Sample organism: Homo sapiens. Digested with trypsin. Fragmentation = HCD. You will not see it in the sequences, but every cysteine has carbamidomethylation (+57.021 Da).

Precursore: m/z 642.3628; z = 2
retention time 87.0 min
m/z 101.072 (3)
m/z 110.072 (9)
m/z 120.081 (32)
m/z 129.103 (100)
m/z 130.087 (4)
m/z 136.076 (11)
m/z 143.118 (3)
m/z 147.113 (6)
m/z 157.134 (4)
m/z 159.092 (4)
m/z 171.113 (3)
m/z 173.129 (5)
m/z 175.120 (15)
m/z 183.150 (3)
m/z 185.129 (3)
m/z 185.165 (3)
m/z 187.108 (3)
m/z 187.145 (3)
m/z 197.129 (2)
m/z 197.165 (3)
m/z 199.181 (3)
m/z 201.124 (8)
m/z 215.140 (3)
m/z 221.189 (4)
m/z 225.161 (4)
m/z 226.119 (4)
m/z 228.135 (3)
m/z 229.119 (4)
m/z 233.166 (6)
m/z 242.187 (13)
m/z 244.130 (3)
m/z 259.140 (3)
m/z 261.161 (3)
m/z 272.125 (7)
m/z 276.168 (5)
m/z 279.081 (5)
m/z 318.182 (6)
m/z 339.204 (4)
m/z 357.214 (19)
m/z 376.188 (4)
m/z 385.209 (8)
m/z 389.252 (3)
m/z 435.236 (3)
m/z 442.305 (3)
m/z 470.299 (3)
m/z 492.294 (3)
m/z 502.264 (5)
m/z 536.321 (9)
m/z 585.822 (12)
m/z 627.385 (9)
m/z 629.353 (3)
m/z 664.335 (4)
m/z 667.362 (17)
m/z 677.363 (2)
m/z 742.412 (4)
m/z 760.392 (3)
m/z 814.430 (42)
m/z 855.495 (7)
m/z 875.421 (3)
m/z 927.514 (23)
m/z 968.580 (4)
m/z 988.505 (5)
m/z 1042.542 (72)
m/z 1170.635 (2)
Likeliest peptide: LKDIFMFITR, 99%
Modifications: none
Monoisotopic mass: 1282.7108 Da
Backbone bonds with an ion: 9 of 9
Organism: Homo sapiens
Observed mass: 1282.711 Da
Order not shown by the fragments: none
Peak labels: y8 1042.542; y6 814.430; imm F 120.081; y7 927.514; b3 357.214; y5 667.362; y1 175.120; b2 242.187; y9(2+) 585.822; y4 536.321; DI-CO internal 201.124; IF-CO internal 233.166; y2 276.168; DI internal 229.119; DIF internal 376.188; b3-H2O 339.204; b2-NH3 225.161; IT internal 215.140; KD internal 244.130; y3 389.252; IF internal 261.161; IT-CO internal 187.145; a4 442.305; y2-NH3 259.140; b4 470.299; IT-H2O internal 197.129; y9 1170.635